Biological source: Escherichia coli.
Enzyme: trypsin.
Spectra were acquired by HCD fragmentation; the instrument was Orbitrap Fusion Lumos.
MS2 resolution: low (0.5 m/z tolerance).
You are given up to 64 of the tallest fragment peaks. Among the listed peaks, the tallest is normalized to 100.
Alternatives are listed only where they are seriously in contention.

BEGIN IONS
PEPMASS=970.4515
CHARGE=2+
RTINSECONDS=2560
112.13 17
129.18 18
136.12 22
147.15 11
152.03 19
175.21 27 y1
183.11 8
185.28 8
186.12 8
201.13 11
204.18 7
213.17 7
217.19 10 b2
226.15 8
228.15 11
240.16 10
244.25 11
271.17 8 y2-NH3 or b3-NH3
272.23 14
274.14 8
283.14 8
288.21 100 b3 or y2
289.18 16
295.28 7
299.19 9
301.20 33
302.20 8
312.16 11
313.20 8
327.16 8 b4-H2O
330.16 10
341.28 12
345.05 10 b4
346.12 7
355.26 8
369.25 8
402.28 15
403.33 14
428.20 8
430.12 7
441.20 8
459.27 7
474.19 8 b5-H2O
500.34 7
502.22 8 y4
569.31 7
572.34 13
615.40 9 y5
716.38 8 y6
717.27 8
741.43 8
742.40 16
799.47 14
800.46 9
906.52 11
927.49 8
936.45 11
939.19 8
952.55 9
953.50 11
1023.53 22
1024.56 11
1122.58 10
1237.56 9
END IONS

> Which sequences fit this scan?
TDAGM[Oxidation]FDVSHM[Oxidation]TIVDLR (99%)